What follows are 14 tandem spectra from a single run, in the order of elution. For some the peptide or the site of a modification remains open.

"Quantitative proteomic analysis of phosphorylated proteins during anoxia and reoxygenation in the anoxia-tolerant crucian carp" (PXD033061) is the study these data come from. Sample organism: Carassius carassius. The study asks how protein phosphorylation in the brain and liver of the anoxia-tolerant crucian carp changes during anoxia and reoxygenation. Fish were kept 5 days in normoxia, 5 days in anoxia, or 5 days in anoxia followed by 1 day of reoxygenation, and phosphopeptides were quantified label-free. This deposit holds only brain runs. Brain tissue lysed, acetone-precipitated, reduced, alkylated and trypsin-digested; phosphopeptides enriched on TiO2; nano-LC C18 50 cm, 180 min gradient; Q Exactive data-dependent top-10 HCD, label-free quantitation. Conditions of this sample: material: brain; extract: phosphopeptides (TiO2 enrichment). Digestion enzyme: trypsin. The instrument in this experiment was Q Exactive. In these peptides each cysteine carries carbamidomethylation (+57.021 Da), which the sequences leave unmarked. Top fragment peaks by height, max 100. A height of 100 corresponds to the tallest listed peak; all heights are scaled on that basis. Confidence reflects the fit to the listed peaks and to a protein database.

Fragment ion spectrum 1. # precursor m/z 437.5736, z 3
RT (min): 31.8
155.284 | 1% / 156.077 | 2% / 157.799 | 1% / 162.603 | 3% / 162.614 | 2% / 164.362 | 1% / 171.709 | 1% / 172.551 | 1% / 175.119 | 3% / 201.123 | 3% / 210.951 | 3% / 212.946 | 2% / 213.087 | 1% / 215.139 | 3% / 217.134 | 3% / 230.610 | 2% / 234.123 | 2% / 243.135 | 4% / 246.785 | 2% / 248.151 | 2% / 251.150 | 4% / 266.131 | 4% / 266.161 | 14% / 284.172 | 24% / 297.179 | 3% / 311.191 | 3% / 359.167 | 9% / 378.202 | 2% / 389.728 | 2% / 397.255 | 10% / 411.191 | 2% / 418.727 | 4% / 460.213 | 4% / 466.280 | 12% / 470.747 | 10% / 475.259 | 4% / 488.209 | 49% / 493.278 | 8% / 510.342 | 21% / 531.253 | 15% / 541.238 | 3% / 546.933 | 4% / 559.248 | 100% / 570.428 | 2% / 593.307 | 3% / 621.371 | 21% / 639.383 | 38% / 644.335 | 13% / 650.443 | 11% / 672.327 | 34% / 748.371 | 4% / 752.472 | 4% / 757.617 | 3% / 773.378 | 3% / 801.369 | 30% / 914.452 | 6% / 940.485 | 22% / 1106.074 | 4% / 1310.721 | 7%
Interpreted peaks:
201.12  b2+
266.16  y2-H2O+
284.17  y2+
397.26  y3+
639.38  y5+
672.33  b6+
914.45  b8+
Matches:
* SLELDNKNLHK, 0.85
Chemical formula: C56H95N17O19 | Protein: Elongation factor 1-delta-like isoform X1 (LOC113096955, A0A6P6PAJ1) | Location: 103-113 | Measured neutral mass: 1309.699 Da

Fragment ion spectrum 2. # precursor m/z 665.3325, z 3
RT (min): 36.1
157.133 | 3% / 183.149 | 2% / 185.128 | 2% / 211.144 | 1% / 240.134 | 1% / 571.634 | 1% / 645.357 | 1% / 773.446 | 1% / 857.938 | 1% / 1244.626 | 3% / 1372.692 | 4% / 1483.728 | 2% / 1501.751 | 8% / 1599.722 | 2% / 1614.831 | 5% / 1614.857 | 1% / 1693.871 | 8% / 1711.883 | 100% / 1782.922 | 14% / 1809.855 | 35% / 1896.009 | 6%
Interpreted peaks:
157.13  a2+
183.15  internal PL-CO
185.13  b2+
211.14  internal PL
645.36  y5+
773.45  y6+
1372.69  y12-H3PO4+
1501.75  y13-H3PO4+
1599.72  y13+
1614.83  y14-H3PO4+
1711.88  y15-H3PO4+
1782.92  y16-H3PO4+
1809.86  y15+
Matches:
* IAPLEKADS(+79.97)TDKQLQEK, 0.65
* IAPLEKADST(+79.97)DKQLQEK, 0.30
Localization is not certain.
Measured neutral mass: 1992.976 Da

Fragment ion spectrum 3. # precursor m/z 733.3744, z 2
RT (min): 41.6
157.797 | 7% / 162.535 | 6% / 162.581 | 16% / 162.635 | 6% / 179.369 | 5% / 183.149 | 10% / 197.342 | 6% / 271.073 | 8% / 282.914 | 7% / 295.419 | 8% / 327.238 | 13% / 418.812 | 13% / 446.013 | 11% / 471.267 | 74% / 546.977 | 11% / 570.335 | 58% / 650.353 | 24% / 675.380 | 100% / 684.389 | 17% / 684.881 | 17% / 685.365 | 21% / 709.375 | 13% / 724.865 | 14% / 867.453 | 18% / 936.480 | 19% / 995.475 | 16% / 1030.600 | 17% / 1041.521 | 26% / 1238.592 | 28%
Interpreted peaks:
327.24  b3+
471.27  y4+
570.34  y5+
684.39  p-H3PO4++
685.37  y6+
724.87  p-NH3++
995.48  b9+
1041.52  y10-H3PO4+
1238.59  y11+
Matches:
* KVVSSS(+79.97)IDVPQAR, 0.50
* KVVSS(+79.97)SIDVPQAR, 0.30
* KVVS(+79.97)SSIDVPQAR, 0.20
Localization is not certain.
Measured neutral mass: 1464.734 Da

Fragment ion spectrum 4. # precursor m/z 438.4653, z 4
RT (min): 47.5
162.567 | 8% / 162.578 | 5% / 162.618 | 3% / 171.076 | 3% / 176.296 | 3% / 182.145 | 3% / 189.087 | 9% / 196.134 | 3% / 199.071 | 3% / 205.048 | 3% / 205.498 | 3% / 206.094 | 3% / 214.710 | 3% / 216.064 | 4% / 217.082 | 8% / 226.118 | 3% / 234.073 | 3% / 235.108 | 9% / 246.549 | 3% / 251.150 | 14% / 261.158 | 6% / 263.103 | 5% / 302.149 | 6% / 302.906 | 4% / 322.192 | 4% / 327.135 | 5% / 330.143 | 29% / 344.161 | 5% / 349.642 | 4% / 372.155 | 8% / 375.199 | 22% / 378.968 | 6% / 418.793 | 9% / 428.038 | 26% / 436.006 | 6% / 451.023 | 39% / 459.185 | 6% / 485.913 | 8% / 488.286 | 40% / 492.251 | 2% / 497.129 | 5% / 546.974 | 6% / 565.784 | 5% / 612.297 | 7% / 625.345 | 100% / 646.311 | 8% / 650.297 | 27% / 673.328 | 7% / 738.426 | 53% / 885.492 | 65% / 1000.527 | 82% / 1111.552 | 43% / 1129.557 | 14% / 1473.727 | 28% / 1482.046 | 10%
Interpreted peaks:
189.09  internal SE-CO
199.07  internal SE-H2O
217.08  internal SE
235.11  internal DF-CO
251.15  internal LH
261.16  y2+
263.10  internal DF
375.20  y3+
488.29  y4+
492.25  y8-NH3++
625.35  y5+
673.33  y11++
738.43  y6+
885.49  y7+
1000.53  y8+
1111.55  y9-H2O+
1129.56  y9+
1473.73  y12+
Matches:
* NYKSEEDFLHINNK, 0.99
Chemical formula: C77H115N21O26 | Protein: Lysine--tRNA ligase (LOC113106459, A0A6P6PVL6) | Location: 150-163 | Measured neutral mass: 1749.832 Da

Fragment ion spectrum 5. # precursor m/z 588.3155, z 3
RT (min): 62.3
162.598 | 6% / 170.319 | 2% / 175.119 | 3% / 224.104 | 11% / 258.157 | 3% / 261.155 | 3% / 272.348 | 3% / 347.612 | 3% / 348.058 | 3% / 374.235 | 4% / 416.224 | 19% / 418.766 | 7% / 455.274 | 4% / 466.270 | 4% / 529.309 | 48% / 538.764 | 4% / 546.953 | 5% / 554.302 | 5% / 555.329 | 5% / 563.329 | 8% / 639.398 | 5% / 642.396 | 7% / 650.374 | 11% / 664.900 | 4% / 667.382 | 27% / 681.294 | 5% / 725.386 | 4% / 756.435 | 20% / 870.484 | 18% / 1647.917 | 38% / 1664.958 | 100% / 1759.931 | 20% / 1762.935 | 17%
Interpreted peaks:
175.12  y1+
258.16  b2+
416.22  y4+
455.27  b8-H3PO4++
529.31  y5+
554.30  b5-H3PO4+
642.40  y6+
667.38  b6-H3PO4+
756.44  y7+
870.48  y8+
1762.94  p+
Matches:
* TRLNS(+79.97)LKNNLLGSPR, 0.95
* T(+79.97)RLNSLKNNLLGSPR, 0.05
Localization is not certain.
Chemical formula: C71H128N25O25P | Measured neutral mass: 1761.925 Da

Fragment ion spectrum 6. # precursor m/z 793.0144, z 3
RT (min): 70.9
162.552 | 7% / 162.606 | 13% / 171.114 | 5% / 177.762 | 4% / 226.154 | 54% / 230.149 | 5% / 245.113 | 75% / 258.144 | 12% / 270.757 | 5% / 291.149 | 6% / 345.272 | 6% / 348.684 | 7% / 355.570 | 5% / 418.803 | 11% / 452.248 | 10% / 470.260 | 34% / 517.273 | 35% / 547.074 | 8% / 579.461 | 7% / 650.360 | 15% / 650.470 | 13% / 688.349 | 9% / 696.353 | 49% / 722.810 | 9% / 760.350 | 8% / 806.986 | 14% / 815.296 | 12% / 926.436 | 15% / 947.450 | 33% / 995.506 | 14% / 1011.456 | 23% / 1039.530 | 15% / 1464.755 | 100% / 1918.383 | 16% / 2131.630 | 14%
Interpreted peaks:
171.11  internal GI
226.15  internal PK
230.15  a3+
245.11  y2+
258.14  b3+
291.15  y5-H2O++
348.68  y6++
452.25  y4-H2O+
470.26  y4+
696.35  y6+
760.35  p-H3PO4+++
815.30  b8-H3PO4+
1011.46  y18-H3PO4++
1039.53  y9+
1464.76  y13+
Matches:
* SGIES(+79.97)DEDPEAKIETPEPKPE, 0.90
Chemical formula: C97H154N23O44P | Protein: Myosin-9 (LOC113067894, A0A6P6MIF4) | Location: 1965-1985 | Measured neutral mass: 2376.021 Da

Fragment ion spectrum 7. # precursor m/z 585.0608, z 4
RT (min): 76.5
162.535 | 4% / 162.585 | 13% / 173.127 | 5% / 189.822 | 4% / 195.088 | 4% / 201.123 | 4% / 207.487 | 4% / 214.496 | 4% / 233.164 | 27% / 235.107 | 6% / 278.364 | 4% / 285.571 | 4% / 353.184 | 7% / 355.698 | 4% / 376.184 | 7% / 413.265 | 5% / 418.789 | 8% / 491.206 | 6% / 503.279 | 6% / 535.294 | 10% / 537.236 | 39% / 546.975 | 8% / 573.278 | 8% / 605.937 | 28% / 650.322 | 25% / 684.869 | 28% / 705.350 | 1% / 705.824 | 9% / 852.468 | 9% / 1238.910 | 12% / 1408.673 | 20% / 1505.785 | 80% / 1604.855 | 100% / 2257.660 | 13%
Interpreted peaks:
173.13  internal SL-CO
195.09  b2+
201.12  internal SL
537.24  b5+
684.87  y12++
852.47  y15++
1505.79  y13+
1604.86  y14+
Matches:
* HGEVNPVVHFFRSLGSSSRPK, 0.90
Chemical formula: C104H161N33O29 | Protein: Myelin basic protein (LOC113062336, A0A6P6LTU6) | Location: 50-70 | Measured neutral mass: 2336.214 Da

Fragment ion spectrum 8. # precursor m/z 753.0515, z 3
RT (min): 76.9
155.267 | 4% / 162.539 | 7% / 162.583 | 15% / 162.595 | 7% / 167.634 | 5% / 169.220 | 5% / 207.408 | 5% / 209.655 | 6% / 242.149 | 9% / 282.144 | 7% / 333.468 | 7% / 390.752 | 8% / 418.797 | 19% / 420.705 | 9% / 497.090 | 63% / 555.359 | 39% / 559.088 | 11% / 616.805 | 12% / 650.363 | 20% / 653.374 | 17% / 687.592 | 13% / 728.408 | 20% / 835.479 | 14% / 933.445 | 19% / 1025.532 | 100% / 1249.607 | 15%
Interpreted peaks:
555.36  y5+
616.81  y11++
653.37  b6+
835.48  y8-H3PO4+
933.45  y8+
1025.53  b10+
Matches:
* RLPTANVGSEPTTPNS(+79.97)PLLGR, 0.60
Measured neutral mass: 2256.133 Da

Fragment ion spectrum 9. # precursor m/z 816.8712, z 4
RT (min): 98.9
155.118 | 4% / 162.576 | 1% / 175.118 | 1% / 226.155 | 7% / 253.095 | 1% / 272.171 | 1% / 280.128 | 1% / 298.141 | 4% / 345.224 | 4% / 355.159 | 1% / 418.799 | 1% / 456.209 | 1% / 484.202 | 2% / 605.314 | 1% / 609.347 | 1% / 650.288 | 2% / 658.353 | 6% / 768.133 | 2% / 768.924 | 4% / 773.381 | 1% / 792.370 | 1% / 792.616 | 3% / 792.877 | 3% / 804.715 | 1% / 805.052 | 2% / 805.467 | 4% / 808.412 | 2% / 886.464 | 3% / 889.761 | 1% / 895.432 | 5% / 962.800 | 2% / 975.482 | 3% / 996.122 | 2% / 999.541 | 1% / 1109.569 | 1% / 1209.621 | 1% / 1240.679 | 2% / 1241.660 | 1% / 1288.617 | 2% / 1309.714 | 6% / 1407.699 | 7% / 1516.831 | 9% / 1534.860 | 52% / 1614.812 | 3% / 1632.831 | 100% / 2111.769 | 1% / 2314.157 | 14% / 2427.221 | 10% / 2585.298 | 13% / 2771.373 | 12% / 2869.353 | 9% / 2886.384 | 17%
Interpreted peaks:
175.12  y1+
253.10  a2+
272.17  y2+
298.14  b3-H3PO4+
355.16  b4-H3PO4+
484.20  b5-H3PO4+
605.31  y11++
609.35  y5+
792.37  p-H3PO4++++
792.62  p-H3PO4++++ isotope
804.72  y21+++
805.05  y21+++ isotope
805.47  y7+
1209.62  y11+
2314.16  y21-H3PO4+
2427.22  y22-H3PO4+
2585.30  y24-H3PO4+
2771.37  y26-H3PO4+
2869.35  y26+
2886.38  y27-H3PO4+
Matches:
* S(+79.97)IDGESALGDTLDRLS(+79.97)QHTSSEPVHSLPR, 0.55
* S(+79.97)IDGESALGDT(+79.97)LDRLSQHTSSEPVHSLPR, 0.20
* S(+79.97)IDGES(+79.97)ALGDTLDRLSQHTSSEPVHSLPR, 0.10
Localization is not certain.
Measured neutral mass: 3263.456 Da

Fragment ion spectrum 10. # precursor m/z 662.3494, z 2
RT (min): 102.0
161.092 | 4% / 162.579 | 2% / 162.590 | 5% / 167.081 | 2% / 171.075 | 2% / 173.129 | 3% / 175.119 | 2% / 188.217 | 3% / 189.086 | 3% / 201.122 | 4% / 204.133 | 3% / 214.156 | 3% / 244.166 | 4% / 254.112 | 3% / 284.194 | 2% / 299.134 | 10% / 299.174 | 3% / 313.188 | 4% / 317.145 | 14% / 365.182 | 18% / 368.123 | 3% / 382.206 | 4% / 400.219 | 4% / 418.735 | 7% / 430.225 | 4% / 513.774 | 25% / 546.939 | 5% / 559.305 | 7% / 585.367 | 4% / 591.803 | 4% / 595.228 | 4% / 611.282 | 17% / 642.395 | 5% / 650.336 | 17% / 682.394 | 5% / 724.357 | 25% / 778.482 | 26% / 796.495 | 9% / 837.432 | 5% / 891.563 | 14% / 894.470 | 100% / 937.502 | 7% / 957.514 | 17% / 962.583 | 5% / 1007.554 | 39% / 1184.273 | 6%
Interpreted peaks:
161.09  a2+
171.08  b2-H2O+
173.13  internal LS-CO
189.09  b2+
201.12  internal LS
244.17  y2+
284.19  internal IGI
299.13  b3-H2O+
313.19  y3-H3PO4+
317.15  b3+
368.12  internal LSS(+79.97)
400.22  y4-H3PO4+
430.23  b4+
559.31  y10-H2O++
611.28  y5+
724.36  y6+
796.50  y8-H3PO4+
837.43  y7+
894.47  y8+
1007.55  y9+
Matches:
* TSQIGILLSS(+79.97)PK, 0.90
* TSQIGILLS(+79.97)SPK, 0.10
Localization is not certain.
Chemical formula: C55H99N14O21P | Measured neutral mass: 1322.684 Da

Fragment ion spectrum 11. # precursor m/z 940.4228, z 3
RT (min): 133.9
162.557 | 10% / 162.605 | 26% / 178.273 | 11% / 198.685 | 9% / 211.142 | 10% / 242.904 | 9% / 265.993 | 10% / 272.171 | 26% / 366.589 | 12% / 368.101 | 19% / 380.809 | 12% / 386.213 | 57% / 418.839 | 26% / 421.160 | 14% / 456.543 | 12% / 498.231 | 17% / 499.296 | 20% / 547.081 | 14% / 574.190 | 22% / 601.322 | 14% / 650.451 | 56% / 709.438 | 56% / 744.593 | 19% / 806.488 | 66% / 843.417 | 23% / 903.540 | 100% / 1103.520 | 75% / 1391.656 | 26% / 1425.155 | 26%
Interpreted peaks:
211.14  internal PL
272.17  y2+
386.21  y3+
498.23  b7-H2O+
499.30  y4+
574.19  internal PGGSCD
601.32  y12-H3PO4++
709.44  y6+
806.49  y7+
903.54  y8+
1103.52  y23-H3PO4++
Matches:
* SVGGSGAPGGSCDFLGGGGGDS(+79.97)PPPLLNPR, 0.85
Chemical formula: C115H180N35O44PS | Protein: Adhesion G protein-coupled receptor L1 isoform X1 (adgrl1a, A0A6P6KFL4) | Location: 1256-1285 | Measured neutral mass: 2818.247 Da

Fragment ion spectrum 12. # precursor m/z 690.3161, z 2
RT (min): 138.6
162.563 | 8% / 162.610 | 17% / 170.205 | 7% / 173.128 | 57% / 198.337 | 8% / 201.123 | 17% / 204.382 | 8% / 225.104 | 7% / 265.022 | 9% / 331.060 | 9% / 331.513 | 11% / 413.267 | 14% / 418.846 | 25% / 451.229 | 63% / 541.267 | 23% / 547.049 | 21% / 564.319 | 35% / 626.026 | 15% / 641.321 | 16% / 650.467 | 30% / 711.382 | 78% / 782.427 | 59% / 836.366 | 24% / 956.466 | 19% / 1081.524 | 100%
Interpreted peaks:
173.13  a2+
201.12  b2+
451.23  y3+
541.27  y9-H3PO4++
564.32  y4+
641.32  p-H3PO4++
711.38  y5+
1081.52  y9-H3PO4+
Matches:
* SLT(+79.97)DTAFIFER, 0.85
* SLTDT(+79.97)AFIFER, 0.15
Localization is not certain.
Chemical formula: C59H91N14O22P | Protein: Drebrin (LOC113049189, A0A6P6K4E5) | Location: 322-332 | Measured neutral mass: 1378.618 Da

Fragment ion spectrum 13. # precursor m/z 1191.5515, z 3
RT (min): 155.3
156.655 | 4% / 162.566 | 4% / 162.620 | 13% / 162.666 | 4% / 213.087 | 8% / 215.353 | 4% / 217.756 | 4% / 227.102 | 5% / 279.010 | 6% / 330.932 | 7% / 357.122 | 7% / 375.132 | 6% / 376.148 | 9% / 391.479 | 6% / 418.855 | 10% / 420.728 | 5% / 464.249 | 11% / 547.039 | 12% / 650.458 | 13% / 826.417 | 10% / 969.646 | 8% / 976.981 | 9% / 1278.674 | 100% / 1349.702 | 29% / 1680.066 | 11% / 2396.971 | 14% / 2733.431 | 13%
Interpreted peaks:
213.09  internal PD
227.10  internal PE
357.12  b3-H2O+
375.13  b3+
376.15  internal PDY
464.25  y4+
826.42  y7+
1278.67  y11+
1349.70  y12+
Matches:
* ENMLDGVTTKTFCGT(+79.97)PDYIAPEIIAYQPYGK, 0.30
* ENMLDGVTTKTFCGTPDY(+79.97)IAPEIIAYQPYGK, 0.10
* ENMLDGVT(+79.97)TKTFCGTPDYIAPEIIAYQPYGK, 0.05
* ENMLDGVTTKT(+79.97)FCGTPDYIAPEIIAYQPYGK, 0.05
Localization is not certain.
Measured neutral mass: 3571.633 Da

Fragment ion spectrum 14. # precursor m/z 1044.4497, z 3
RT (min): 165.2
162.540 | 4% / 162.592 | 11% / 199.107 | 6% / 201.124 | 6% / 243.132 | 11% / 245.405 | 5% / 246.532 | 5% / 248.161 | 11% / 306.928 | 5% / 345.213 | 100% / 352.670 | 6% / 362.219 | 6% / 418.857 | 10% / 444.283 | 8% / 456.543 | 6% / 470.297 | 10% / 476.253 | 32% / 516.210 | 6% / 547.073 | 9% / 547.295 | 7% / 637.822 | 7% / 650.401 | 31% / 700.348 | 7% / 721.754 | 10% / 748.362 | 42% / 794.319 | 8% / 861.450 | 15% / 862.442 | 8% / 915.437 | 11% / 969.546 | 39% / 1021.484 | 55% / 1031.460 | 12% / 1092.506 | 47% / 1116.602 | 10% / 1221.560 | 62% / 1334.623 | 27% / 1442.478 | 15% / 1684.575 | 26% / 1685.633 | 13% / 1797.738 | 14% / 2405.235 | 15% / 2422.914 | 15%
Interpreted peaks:
199.11  internal PT
243.13  internal IE
248.16  y2+
345.21  y3+
470.30  b4+
476.25  y4+
547.30  y5+
700.35  b6+
721.75  b12++
748.36  y7+
861.45  y8+
1021.48  y9+
1092.51  y10+
1221.56  y11+
1334.62  y12+
1442.48  b12+
Matches:
* KDILDDS(+79.97)DDDDDIEILEACINSAMPTK, 0.99
Chemical formula: C125H204N31O56PS2 | Measured neutral mass: 3130.327 Da